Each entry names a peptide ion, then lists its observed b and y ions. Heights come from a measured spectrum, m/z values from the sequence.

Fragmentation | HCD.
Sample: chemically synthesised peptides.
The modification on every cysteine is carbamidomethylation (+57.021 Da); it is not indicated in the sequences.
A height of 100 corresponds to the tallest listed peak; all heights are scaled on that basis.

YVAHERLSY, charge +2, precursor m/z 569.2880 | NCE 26
182.081 4.7 y1
263.139 30.7 b2
269.113 4.5 y2
334.174 7.0 y5 2+
334.176 7.0 b3
378.693 2.9 b6 2+
382.197 1.9 y3
402.704 33.7 y6 2+
435.235 8.5 b7 2+
438.222 98.9 y7 2+
471.235 5.6 b4
478.751 24.6 b8 2+
487.756 40.8 y8 2+
538.298 7.5 y4
600.278 4.6 b5
667.341 24.9 y5
756.379 2.5 b6
804.400 32.0 y6
869.463 3.1 b7
875.437 100.0 y7
956.495 2.8 b8
974.505 5.8 y8

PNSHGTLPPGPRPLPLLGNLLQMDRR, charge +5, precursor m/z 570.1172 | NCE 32
166.114 16.8 y2 2+
175.119 8.2 y1
212.103 2.4 b2
218.601 3.9 b4 2+
247.111 3.4 b5 2+
297.635 10.3 b6 2+
331.220 5.3 y2
354.177 7.8 b7 2+
402.704 2.8 b8 2+
405.892 1.5 y10 3+
409.719 1.6 y6 2+
436.194 2.2 b4
493.215 1.5 b5
523.282 7.0 y8 2+
551.793 15.9 y9 2+
594.263 11.5 b6
608.335 11.4 y10 2+
630.368 3.5 y16 3+
649.375 9.6 y17 3+
664.877 4.8 y11 2+
677.050 2.2 b20 3+
681.726 100.0 y18 3+
707.347 17.0 b7
711.386 9.6 b14 2+
713.403 4.0 y12 2+
714.077 65.0 y19 3+
714.744 42.4 b21 3+
751.772 2.7 y20 3+
804.462 2.5 y22 3+
816.454 5.7 b16 2+

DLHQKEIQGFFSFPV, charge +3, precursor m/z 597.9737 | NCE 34
118.086 0.6 y1
215.139 100.0 y2
229.118 0.8 b2
362.207 1.8 y3
366.177 4.6 b3
432.732 0.4 b7 2+
494.236 3.3 b4
496.762 1.0 b8 2+
525.272 1.5 b9 2+
596.308 0.7 y5
598.807 5.2 b10 2+
622.331 1.0 b5
649.843 2.4 y11 2+
672.341 2.6 b11 2+
715.857 4.4 b12 2+
751.373 1.3 b6
789.391 0.9 b13 2+
864.457 1.6 b7
992.516 1.3 b8
1049.537 0.7 b9
1196.606 0.9 b10

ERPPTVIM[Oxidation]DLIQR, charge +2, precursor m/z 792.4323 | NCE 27
175.119 23.2 y1
286.151 99.4 b2
529.346 98.3 y4
584.805 4.8 b10 2+
649.860 55.8 y11 2+
727.911 100.0 y12 2+
1055.519 56.8 b9
1281.687 12.1 b11
1298.714 81.3 y11
1409.746 12.0 b12

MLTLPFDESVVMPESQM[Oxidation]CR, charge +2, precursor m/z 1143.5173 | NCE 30
175.119 3.7 y1
245.132 36.6 b2
335.150 3.0 y2
346.180 53.3 b3
610.244 2.5 y4
697.276 10.6 y5
914.389 8.5 y15 2+
923.371 100.0 y7
1054.411 55.6 y8
1153.480 48.1 y9
1252.548 11.6 y10
1339.580 15.5 y11
1468.623 8.0 y12
1583.650 7.7 y13
1827.771 17.0 y15

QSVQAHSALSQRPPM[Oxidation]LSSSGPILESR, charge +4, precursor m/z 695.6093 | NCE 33
175.119 8.9 y1
216.098 25.0 b2
262.151 28.5 y2
315.166 7.8 b3
326.164 1.5 b6 2+
357.711 27.4 y6 2+
391.194 20.3 y3
405.199 1.8 b8 2+
504.278 57.5 y4
617.362 20.7 y5
646.829 1.6 y12 2+
647.337 5.2 b12 2+
651.321 1.8 b6
695.356 100.0 y13 2+
710.372 4.4 y20 3+
714.414 34.6 y6
738.353 2.2 b7
743.882 3.6 y14 2+
744.389 3.0 b14 2+
756.058 3.9 y21 3+
759.387 2.3 b22 3+
771.436 23.5 y7
809.390 20.9 b8
817.907 5.1 b15 2+
821.933 3.0 y15 2+
822.424 2.9 y23 3+
855.446 16.4 y24 3+
858.468 22.1 y8
874.449 3.9 b16 2+
884.457 4.7 y25 3+
885.962 4.1 y16 2+
922.474 3.5 b9
929.478 15.7 y17 2+
945.500 24.1 y9
986.020 9.0 y18 2+
1021.539 9.8 y19 2+
1032.532 16.8 y10
1065.055 11.3 y20 2+
1145.616 9.9 y11
1292.651 2.5 y12

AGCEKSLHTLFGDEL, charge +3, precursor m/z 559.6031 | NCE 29
129.066 3.7 b2
132.102 83.9 y1
289.096 8.6 b3
418.139 5.9 b4
442.208 9.7 b8 2+
492.732 30.1 b9 2+
549.274 28.4 b10 2+
622.808 24.4 b11 2+
633.266 2.4 b6
651.319 12.6 b12 2+
708.832 100.0 b13 2+
746.350 5.0 b7
773.354 63.7 b14 2+
883.409 11.0 b8
984.457 5.5 b9
1097.541 6.5 b10
1244.609 1.9 b11

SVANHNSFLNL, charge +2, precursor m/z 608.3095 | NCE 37
132.102 42.7 y1
187.108 68.6 b2
246.145 67.6 y2
509.247 50.4 b5
623.290 56.2 b6
710.322 99.8 b7
857.390 100.0 b8
970.474 34.5 b9

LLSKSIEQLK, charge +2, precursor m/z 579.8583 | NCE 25
147.113 20.2 y1
227.175 43.7 b2
260.197 9.7 y2
314.207 8.1 b3
388.255 11.1 y3
423.258 10.7 y7 2+
442.302 5.8 b4
450.263 3.4 b8 2+
466.774 100.0 y8 2+
517.298 9.1 y4
523.316 47.1 y9 2+
529.334 5.4 b5
630.382 13.3 y5
642.419 3.7 b6
717.414 57.6 y6
771.461 11.5 b7
845.509 12.7 y7
899.520 12.3 b8
932.541 84.5 y8
1012.604 11.9 b9
1045.625 2.7 y9